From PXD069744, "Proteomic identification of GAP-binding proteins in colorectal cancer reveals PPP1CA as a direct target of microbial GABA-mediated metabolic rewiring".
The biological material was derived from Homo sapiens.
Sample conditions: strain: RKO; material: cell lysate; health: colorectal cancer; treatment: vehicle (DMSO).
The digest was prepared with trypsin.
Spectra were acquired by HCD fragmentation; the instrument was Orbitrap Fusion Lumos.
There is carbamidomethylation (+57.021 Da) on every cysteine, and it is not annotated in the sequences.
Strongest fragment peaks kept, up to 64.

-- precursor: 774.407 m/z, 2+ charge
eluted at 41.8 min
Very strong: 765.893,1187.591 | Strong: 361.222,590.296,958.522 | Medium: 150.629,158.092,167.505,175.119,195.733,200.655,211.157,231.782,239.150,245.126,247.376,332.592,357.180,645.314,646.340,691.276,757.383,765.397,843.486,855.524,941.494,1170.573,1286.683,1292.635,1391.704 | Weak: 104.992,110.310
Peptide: RVLQQFADNDVSR - very strong
Modifications: none; Chemical formula: C65H106N22O22; Monoisotopic mass: 1546.7852 Da; Cleavages seen: 6 of 12; Protein: Peroxisomal multifunctional enzyme type 2 (HSD17B4, P51659); Residues: 543-555; Order not fixed by the main ion series: L3-A7, N9-D10, V11-S12
Ion assignments: y(1) 175.12 | y(3) 361.22 | y(5) 590.30 | y(11) 1292.64 | y(12) 1391.70 | b(7) 843.49 | b(8) 958.52 | b(10) 1187.59 | y(1)-NH3 158.09 | y(2)-NH3 245.13 | b(2)-NH3 239.15 | b(8)-NH3 941.49 | b(10)-NH3 1170.57 | p-H2O^2 765.40 | p-NH3^2 765.89